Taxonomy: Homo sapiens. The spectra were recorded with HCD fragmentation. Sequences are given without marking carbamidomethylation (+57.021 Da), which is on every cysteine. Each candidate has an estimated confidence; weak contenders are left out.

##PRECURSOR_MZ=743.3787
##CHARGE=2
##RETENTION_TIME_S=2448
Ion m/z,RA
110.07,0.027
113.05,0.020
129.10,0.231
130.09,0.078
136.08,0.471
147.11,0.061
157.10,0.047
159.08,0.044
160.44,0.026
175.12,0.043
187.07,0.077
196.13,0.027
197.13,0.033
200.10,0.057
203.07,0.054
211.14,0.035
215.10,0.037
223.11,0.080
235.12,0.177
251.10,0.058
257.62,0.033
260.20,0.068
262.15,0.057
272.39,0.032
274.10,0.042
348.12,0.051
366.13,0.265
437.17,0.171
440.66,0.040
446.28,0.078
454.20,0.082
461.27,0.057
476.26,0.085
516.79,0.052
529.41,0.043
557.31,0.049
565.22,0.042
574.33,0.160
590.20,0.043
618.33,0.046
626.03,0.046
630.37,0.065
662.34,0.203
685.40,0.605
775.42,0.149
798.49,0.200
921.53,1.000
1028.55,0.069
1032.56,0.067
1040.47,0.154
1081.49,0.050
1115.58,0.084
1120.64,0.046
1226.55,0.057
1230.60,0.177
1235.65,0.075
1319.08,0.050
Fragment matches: 110.07 (Imm-H); 129.10 (y1-H2O+); 130.09 (y1-NH3+); 136.08 (Imm-Y); 147.11 (y1+); 159.08 (int. DA-CO); 187.07 (int. DA); 200.10 (int. AQ); 203.07 (int. SD); 223.11 (a2+); 235.12 (int. PH); 251.10 (b2+); 260.20 (y2+); 274.10 (int. SDA); 348.12 (b3-H2O+); 366.13 (b3+); 437.17 (b4+); 446.28 (y3+); 461.27 (y7++); 476.26 (int. QPHI); 516.79 (y8-NH3++); 557.31 (y4-NH3+); 565.22 (b5+); 574.33 (y4+); 618.33 (y10++); 662.34 (int. PHIQW); 775.42 (int. PHIQWL); 921.53 (y7+); 1032.56 (y8-NH3+); 1040.47 (b9+); 1120.64 (y9+); 1226.55 (b10+); 1235.65 (y10+)
Suggested sequence: YSDAQPHIQWLK (50%); YSDAQPHIQWIK (50%)
Mass alone cannot separate the I and L versions.